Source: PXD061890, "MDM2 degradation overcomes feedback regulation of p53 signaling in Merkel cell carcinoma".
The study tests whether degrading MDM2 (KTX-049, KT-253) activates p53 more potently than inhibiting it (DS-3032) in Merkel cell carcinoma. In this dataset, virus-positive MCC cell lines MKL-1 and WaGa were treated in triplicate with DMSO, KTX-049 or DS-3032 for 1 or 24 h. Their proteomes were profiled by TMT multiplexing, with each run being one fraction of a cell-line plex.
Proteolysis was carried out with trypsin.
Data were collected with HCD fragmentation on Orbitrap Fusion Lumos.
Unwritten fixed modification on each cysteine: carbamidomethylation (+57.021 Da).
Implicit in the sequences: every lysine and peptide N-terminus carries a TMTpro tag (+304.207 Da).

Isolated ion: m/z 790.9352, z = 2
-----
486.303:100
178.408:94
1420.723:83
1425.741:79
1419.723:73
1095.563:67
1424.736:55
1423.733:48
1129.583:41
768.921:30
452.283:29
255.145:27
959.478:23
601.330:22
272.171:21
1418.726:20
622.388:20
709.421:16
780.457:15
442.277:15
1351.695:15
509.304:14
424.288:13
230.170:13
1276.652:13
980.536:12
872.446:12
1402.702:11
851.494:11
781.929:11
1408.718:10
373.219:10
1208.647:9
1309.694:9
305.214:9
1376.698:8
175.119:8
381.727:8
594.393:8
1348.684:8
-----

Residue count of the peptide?
The peptide is 12 residues long.

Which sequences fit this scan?
FGLSAAEDITPR, almost certain

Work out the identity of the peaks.
175.119 → y1
255.145 → y2-NH3
272.171 → y2
305.214 → intact tag
373.219 → y3
424.288 → a1
452.283 → b1
486.303 → y4
509.304 → b2
594.393 → a3
601.330 → y5
622.388 → b3
709.421 → b4
780.457 → b5
781.929 → precursor-H2O 2+
851.494 → b6
872.446 → y8
959.478 → y9
980.536 → b7
1095.563 → b8
1129.583 → y11
1208.647 → b9
1309.694 → b10

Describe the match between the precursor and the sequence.
The deviation from the calculated m/z of 790.9338 is +1.8 ppm.